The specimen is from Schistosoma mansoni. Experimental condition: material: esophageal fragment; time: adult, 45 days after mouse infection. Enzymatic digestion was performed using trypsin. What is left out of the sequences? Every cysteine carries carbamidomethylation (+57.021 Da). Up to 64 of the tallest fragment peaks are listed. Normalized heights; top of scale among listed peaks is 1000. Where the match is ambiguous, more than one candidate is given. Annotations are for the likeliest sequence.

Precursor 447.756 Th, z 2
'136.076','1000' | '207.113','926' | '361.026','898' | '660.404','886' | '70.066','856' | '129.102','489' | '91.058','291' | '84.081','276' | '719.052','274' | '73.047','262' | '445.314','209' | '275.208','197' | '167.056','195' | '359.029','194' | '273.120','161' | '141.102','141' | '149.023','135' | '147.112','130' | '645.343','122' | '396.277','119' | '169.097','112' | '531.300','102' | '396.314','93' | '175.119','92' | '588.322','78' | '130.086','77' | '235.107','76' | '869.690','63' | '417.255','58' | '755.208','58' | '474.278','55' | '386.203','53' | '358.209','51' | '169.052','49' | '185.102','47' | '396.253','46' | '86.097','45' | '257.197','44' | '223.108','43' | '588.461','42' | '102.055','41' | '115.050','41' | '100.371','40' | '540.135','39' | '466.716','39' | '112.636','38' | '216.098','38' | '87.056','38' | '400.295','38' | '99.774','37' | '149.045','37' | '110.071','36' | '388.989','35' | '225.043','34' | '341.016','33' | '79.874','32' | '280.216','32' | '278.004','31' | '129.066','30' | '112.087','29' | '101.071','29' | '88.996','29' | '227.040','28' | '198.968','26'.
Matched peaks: 147.11 (y1 +K) | 275.21 (y2 +K) | 445.31 (y4 +GI) | 660.40 (y6 +SQ) | 235.11 (b2 +AY) | 129.10 (y1-H2O) | 130.09 (y1-NH3) | 257.20 (y2-H2O) | 207.11 (a2) | 273.12 (int SQG) | 386.20 (int SQGI) | 84.08 (K-NH3 immonium) | 86.10 (L/I immonium) | 101.07 (Q immonium) | 136.08 (Y immonium)
Candidate: AYSQGIKK - fairly confident
Modifications: none; Elemental formula: C40H67N11O12; Intensity explained: 47%; Cleavages seen: 4 of 7; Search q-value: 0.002; From protein: Citrate synthase (A0A3Q0KVH9)